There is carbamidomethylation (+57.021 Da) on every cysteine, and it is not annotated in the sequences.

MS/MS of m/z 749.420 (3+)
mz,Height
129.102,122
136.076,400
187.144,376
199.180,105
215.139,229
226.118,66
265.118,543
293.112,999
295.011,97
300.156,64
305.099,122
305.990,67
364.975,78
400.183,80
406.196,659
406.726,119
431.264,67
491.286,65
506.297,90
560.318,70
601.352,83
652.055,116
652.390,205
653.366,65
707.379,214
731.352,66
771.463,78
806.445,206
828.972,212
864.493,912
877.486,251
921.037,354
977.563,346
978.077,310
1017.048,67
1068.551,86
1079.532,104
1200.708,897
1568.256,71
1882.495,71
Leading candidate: YELIADVNKPIIAVFEKQR
Chance of being right: 0.99
Cleavages seen: 11 of 18
Species: Homo sapiens
Measured neutral mass: 2245.238 Da
Order not shown by the fragments: Y1-E2, V7-K9, P10-I12, K17-R19
Fragment annotation: {"136.076": "Y immonium", "265.118": "a2", "293.112": "b2", "300.156": "int IAD", "400.183": "int ADVN", "406.196": "b3", "431.264": "y3", "560.318": "y4", "652.055": "y17³⁺", "652.390": "y17³⁺ 13C", "707.379": "y5", "771.463": "y13²⁺", "806.445": "y6", "828.972": "y14²⁺", "864.493": "y15²⁺", "877.486": "y7", "921.037": "y16²⁺", "977.563": "y17²⁺", "1200.708": "y10"}

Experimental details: Sample from Homo sapiens. The protease used was trypsin. Peptides were fragmented with HCD.